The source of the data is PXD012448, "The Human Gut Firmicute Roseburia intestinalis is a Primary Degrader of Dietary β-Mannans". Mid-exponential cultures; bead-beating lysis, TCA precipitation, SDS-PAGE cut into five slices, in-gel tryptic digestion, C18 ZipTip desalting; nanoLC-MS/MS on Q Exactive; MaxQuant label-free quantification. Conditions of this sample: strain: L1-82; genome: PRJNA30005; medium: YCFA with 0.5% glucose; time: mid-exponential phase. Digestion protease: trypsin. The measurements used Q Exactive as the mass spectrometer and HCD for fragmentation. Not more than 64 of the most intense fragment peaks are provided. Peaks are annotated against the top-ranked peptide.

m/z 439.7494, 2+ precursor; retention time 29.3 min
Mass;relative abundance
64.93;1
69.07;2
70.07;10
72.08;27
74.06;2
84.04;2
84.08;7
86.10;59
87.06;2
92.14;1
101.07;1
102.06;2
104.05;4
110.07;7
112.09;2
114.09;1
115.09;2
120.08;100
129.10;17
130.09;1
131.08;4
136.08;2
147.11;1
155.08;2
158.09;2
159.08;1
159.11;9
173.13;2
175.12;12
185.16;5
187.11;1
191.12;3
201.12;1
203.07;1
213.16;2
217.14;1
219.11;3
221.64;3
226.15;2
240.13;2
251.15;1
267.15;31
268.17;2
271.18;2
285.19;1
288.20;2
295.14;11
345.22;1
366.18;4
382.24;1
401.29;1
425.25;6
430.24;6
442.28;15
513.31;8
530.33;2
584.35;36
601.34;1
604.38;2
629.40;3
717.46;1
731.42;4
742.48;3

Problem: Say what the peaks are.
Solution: 120.08 is immonium F, 86.10 is immonium L/I, 584.35 is y6, 267.15 is a2, 442.28 is y4, 175.12 is y1, 295.14 is b2, 70.07 is immonium P, 513.31 is y5, 425.25 is y4-NH3, 366.18 is b3, 731.42 is y7, 219.11 is int FA, 221.64 is y4 2+, 191.12 is int FA-CO, 240.13 is int AAP, 268.17 is int PGL, 112.09 is immonium R-NH3, 158.09 is y1-NH3, 155.08 is int PG, 288.20 is y2, 271.18 is y2-NH3, 345.22 is y3

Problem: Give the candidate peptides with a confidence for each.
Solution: FFAAPGLR
Confidence: 99%
Likely interfering peptide: LSDEKLVEIIR/3 at m/z 438.93, with 201.12 is b2, 401.29 is y3, 530.33 is y4, 629.40 is y5, 742.48 is y6